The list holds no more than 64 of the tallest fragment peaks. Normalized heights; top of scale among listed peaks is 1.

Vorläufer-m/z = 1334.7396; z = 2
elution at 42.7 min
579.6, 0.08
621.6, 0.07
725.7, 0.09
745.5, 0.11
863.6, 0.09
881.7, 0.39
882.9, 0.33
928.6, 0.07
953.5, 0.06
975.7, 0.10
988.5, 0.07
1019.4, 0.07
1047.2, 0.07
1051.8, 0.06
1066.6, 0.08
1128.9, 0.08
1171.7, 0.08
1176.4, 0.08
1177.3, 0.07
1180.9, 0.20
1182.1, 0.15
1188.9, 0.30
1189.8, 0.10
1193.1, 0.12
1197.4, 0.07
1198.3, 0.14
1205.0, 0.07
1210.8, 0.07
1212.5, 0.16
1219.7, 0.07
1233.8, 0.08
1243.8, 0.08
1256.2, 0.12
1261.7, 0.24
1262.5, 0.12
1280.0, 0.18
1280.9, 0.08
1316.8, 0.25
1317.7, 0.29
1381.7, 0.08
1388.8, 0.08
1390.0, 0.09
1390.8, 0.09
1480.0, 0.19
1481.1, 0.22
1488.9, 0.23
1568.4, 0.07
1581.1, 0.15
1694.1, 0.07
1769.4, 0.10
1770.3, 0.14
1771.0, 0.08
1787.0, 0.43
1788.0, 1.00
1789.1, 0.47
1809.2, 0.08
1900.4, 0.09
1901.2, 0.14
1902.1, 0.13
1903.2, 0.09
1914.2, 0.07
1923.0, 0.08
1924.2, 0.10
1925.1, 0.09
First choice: VGKKLLEIPSDVTVTLN(deam)DNNTVAVK
Confidence in the match: 0.90
Mods: deamidation on N17
Formula: C117H202N30O40
Theoretical neutral mass: 2667.4695 Da
Precursor mass error: -1.8 ppm
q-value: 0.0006
From protein: Large ribosomal subunit protein uL6 (rplF, P46898)
Position in protein: 4-28
Measured neutral mass: 2667.465 Da
Order taken from the database: V1-K3, L5-E7, P9-D11, T13-V14, N19-A23, V24-K25
Assigned peaks: 621.6 (b6-H2O) | 745.5 (y7) | 863.6 (b8-H2O) | 881.7 (b8) | 975.7 (y9) | 1128.9 (y21++) | 1171.7 (y11-H2O) | 1180.9 (b11) | 1182.1 (b11 isotope) | 1193.1 (y22++) | 1212.5 (b23++) | 1261.7 (b12-H2O or b24++) | 1280.0 (b12) | 1280.9 (b12 isotope) | 1390.0 (y13) | 1390.8 (y13 isotope) | 1480.0 (b14) | 1481.1 (b14 isotope) | 1488.9 (y14) | 1581.1 (b15) | 1694.1 (b16) | 1771.0 (y17-NH3) | 1788.0 (y17) | 1789.1 (y17 isotope) | 1809.2 (b17) | 1901.2 (y18) | 1902.1 (y18 isotope)

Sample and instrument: Taxonomy: Bacillus subtilis subsp. subtilis str. 168. Conditions of this sample: strain: 168 trp+; material: cells (intracellular proteins); extract: Arg-C digest; method: LTQ Orbitrap Elite, CID. Spectra were acquired by CID fragmentation. The fragment scans are low resolution (about ±0.5 m/z).